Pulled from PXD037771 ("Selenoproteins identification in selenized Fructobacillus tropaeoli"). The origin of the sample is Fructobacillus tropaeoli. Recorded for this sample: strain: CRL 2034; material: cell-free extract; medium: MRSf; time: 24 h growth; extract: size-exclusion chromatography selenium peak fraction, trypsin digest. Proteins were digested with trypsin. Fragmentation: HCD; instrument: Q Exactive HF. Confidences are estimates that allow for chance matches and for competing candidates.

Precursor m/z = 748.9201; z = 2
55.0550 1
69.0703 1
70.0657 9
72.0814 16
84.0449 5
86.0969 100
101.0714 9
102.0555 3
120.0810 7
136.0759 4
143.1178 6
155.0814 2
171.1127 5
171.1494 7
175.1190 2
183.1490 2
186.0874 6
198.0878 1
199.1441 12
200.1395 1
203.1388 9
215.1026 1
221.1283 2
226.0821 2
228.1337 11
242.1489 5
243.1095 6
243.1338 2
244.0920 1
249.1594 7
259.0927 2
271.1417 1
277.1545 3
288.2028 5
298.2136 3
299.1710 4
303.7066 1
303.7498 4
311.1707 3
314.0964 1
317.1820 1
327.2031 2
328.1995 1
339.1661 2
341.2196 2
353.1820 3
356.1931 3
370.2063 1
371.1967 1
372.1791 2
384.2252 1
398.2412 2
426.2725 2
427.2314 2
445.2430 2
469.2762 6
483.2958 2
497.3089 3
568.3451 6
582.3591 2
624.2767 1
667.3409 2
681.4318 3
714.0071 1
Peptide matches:
* VVVQAAIEEIQGGLA, firm
Mods: none | Molecular formula: C66H113N17O22 | Theoretical neutral mass: 1495.8246 Da | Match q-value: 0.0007 | Species: Fructobacillus tropaeoli | Neutral mass: 1495.826 Da | Cleavage: one end was not made by the enzyme
Fragment matches: 72.0814 (imm(V)); 84.0449 (imm(E-H2O)); 86.0969 (imm(L/I)); 101.0714 (imm(Q)); 102.0555 (imm(E)); 143.1178 (int GL-CO); 171.1127 (int GL); 171.1494 (a2); 186.0874 (int QG); 199.1441 (b2); 200.1395 (int VQ-CO); 203.1388 (y2); 228.1337 (int VQ); 242.1489 (y3-H2O); 243.1095 (int QGG); 243.1338 (int IE); 259.0927 (int EE); 271.1417 (int QAA); 298.2136 (b3); 299.1710 (y4-H2O); 317.1820 (y4); 327.2031 (int VVQ); 356.1931 (int IQGG); 370.2063 (int VQAA); 372.1791 (int IEE); 384.2252 (int QAAI); 398.2412 (int VVQA); 426.2725 (b4); 445.2430 (y5); 497.3089 (b5); 568.3451 (b6); 681.4318 (b7)